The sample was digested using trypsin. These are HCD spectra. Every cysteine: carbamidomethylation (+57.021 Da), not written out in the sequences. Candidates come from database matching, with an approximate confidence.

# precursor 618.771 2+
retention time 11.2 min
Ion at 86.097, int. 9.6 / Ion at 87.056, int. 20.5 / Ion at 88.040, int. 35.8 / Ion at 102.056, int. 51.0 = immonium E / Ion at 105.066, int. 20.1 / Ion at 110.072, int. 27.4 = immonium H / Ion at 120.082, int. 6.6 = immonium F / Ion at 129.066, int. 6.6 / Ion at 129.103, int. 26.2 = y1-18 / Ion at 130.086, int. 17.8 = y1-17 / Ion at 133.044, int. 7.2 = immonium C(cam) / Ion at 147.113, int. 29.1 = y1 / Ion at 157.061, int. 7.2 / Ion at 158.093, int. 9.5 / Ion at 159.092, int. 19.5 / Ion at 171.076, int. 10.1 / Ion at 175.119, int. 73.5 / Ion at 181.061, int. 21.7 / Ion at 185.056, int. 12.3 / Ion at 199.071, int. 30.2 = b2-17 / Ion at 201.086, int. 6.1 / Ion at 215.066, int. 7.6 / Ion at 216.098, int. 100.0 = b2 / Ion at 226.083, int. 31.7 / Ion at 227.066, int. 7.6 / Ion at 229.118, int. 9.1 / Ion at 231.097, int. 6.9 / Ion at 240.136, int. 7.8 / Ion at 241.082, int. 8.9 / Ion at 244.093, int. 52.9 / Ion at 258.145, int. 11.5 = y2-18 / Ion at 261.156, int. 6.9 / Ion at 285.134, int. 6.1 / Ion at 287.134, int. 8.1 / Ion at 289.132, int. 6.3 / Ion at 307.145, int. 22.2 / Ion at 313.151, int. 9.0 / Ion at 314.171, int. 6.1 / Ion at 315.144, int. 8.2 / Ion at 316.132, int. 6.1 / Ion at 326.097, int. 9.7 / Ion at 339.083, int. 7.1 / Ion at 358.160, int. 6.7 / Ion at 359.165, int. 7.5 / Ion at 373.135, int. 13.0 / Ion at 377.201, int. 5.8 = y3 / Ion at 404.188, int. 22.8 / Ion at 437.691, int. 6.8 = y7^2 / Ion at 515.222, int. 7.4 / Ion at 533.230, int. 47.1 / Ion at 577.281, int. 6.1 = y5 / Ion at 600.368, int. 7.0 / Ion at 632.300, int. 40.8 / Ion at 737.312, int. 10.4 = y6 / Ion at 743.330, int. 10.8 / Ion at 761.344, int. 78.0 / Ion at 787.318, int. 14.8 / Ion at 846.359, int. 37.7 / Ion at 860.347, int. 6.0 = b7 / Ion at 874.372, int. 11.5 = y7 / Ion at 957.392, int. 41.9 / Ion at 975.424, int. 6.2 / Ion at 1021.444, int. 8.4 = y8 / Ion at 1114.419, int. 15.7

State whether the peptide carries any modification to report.
No, none to report.

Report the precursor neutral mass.
That works out to 1235.527 Da: (m/z − 1.00728) × 2.

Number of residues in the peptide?
Length: 10 residues.

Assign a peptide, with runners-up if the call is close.
SQFHCAETEK
Probability correct: 0.99

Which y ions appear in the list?
y1, y3, y5, y6, y7 and y8.

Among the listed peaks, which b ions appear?
b2 and b7.

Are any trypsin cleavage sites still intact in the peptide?
None were missed.